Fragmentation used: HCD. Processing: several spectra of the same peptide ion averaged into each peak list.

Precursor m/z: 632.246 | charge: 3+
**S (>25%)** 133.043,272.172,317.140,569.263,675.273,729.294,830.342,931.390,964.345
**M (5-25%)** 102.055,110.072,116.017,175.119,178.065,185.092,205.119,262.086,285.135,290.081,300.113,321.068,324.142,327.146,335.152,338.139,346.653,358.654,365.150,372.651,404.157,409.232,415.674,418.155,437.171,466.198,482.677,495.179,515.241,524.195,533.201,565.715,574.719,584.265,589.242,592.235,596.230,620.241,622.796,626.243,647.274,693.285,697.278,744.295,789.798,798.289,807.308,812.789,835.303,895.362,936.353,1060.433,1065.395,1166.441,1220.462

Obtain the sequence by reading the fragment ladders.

Precursor (3+) at m/z 632.246: neutral mass 1893.716 Da.

The y ladder begins at 19.018 (water plus a proton) and is read from the C-terminus:
y1 175.119: +156.101 = R
y2 272.172: +97.053 = P
y3 409.232: +137.060 = H
y ion 569.263: +160.031 = a gap consistent with C + G
y ion 729.294: +160.031 = a gap consistent with C + G
y ion 830.342: +101.048 = T
y ion 931.390: +101.048 = T
y ion 1060.433: +129.043 = E
y ion 1220.462: +160.029 = a gap consistent with C + G
Gap between the last y ion and the whole peptide (MH+): 674.26 = residues left unassigned

b series, N-terminal residue first, counted from a proton (1.007):
b ion 317.140: +316.133 = residues left unassigned
b ion 515.241: +198.101 = a gap consistent with P + T
b ion 675.273: +160.032 = a gap consistent with C + G
b ion 835.303: +160.030 = a gap consistent with C + G
b ion 964.345: +129.042 = E
b ion 1065.395: +101.050 = T
b ion 1166.441: +101.046 = T

From these steps alone: [316.133 Da][198.101 Da][160.032 Da][160.030 Da]ETT[160.031 Da][160.031 Da]HPR.

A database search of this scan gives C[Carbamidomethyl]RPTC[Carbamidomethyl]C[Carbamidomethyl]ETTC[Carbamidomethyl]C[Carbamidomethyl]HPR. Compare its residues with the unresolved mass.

C[Carbamidomethyl]R accounts for the 316.133 gap (calc. 316.132).
PT accounts for the 198.101 gap (calc. 198.100).
C[Carbamidomethyl] accounts for the 160.032 gap (calc. 160.031).
C[Carbamidomethyl] accounts for the 160.030 gap (calc. 160.031).
C[Carbamidomethyl] accounts for the 160.031 gap (calc. 160.031).
C[Carbamidomethyl] accounts for the 160.031 gap (calc. 160.031).
Calculated mass 1893.716 Da; observed 1893.716 Da.

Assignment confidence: 99%
Peaks accounted for:
ion	m/z
y1	175.119
y2	272.172
y3	409.232
y3++	205.119
y4	569.263
y4++	285.135
y5	729.294
y5++	365.150
y6	830.342
y6++	415.674
y7	931.390
y7++	466.198
y8	1060.433
y9	1220.462
y12++	789.798
b2	317.140
b4	515.241
b5	675.273
b5++	338.139
b6	835.303
b6++	418.155
b7	964.345
b7++	482.677
b8	1065.395
b8++	533.201
b9	1166.441
b2-NH3	300.113
b8-H2O++	524.195
b9-H2O++	574.719
a1	133.043
a5	647.274
a6	807.308
a7	936.353
precursor-H2O+++	626.243
int(TC[Carbamidomethyl])	262.086
int(C[Carbamidomethyl]E)	290.081
int(C[Carbamidomethyl]C[Carbamidomethyl])	321.068
imm(E)	102.055
imm(H)	110.072